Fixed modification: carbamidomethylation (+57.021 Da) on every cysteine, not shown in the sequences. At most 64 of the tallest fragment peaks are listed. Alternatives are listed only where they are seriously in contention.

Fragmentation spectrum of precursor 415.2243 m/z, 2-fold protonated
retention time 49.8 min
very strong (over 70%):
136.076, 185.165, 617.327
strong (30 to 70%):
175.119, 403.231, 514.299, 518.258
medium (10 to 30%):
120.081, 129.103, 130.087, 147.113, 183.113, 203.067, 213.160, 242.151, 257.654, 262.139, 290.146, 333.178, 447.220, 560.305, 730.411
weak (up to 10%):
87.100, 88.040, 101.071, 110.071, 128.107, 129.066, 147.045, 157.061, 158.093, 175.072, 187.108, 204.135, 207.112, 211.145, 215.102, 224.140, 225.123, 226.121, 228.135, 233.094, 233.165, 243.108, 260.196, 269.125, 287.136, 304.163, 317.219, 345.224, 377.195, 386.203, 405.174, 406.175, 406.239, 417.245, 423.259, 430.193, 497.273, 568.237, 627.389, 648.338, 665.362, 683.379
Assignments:
| m/z | ion |
|---|---|
| 88.040 | D immonium |
| 158.093 | y1-NH3 |
| 175.072 | a2 |
| 175.119 | y1 |
| 203.067 | b2 |
| 257.654 | y4 2+ |
| 287.136 | y2-NH3 |
| 304.163 | y2 |
| 417.245 | y3 |
| 497.273 | y4-NH3 |
| 514.299 | y4 |
| 627.389 | y5 |
First choice: SDLPLER 0.99
PTMs: none
Elemental formula: C35H60N10O13
Precursor error: -0.1 ppm
Bond coverage: 5 of 6
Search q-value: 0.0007
Order not fixed by the main ion series: S1-D2

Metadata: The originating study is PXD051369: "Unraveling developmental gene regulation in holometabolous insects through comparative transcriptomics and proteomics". Species: Bombyx mori. The protein sample was treated with trypsin for digestion. Note that the data were acquired on Orbitrap Exploris 480 with HCD fragmentation.